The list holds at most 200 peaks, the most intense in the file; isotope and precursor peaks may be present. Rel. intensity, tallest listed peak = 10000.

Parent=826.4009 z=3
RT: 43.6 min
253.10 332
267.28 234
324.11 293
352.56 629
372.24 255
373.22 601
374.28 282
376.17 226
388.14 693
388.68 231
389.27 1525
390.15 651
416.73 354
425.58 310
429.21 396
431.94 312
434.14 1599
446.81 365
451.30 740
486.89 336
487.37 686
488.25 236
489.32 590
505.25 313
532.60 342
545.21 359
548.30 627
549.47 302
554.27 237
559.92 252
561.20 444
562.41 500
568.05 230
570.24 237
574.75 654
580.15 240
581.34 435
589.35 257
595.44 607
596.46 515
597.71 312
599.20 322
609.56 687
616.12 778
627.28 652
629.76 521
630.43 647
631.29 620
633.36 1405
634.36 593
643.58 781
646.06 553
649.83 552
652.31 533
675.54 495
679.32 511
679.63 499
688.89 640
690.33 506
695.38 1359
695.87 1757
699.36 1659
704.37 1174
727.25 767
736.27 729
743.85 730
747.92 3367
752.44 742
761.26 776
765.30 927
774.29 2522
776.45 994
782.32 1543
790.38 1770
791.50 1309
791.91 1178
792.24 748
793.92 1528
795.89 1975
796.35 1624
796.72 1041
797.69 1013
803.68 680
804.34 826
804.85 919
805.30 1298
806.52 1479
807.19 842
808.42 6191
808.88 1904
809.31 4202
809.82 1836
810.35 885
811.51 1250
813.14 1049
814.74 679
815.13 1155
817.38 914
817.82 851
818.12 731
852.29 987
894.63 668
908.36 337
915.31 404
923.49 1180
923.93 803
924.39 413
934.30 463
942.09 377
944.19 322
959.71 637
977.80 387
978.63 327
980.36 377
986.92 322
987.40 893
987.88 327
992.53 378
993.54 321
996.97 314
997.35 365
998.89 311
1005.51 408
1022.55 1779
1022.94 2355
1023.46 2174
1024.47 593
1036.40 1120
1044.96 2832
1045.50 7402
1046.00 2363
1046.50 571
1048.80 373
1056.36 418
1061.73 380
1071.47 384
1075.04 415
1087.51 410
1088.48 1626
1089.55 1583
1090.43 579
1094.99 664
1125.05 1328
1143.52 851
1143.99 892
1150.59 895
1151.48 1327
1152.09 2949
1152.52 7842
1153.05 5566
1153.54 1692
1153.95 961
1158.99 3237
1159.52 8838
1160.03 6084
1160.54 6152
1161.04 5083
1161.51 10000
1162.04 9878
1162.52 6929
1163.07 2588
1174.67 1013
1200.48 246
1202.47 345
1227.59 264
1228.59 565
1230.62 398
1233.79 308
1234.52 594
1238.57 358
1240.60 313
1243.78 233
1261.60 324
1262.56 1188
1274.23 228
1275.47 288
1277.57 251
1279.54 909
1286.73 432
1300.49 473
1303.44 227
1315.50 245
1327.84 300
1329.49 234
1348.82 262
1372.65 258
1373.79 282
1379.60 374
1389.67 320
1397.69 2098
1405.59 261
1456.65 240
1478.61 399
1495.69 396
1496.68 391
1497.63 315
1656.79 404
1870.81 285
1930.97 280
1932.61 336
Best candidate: (tmtpro)-EAQAAGC(cam)AAVRPGAAC(cam)QDVDR, 98%
Calculated monoisotopic mass: 2476.1872 Da
Matched intensity: 14%
Organism: Streptomyces formicae
Order taken from the database: G6-C7, A8-R11, P12-A15, Q17-D18, V19-D20
Peak annotations: y3 389.27, b1 434.14, b2 505.25, b3 633.36, b3 isotope 634.36, b11^2+ 695.38, b4 704.37, y6-H2O 774.29, y6 792.24, y16^2+ 852.29, b16^2+ 923.93, b17^2+ or y19^2+ 987.40, b7 992.53, y20^2+ 1022.94, b18^2+ 1044.96, y10 1088.48, b20^2+ 1152.52, b11 1389.67, y13-NH3 1397.69

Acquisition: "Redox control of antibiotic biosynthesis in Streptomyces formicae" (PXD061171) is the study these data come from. The sample under study is from Streptomyces formicae. Digestion enzyme: trypsin. Fragmentation was carried out by CID, with Orbitrap Eclipse as the instrument. Fragment masses are of low resolution, good to about 0.5 m/z.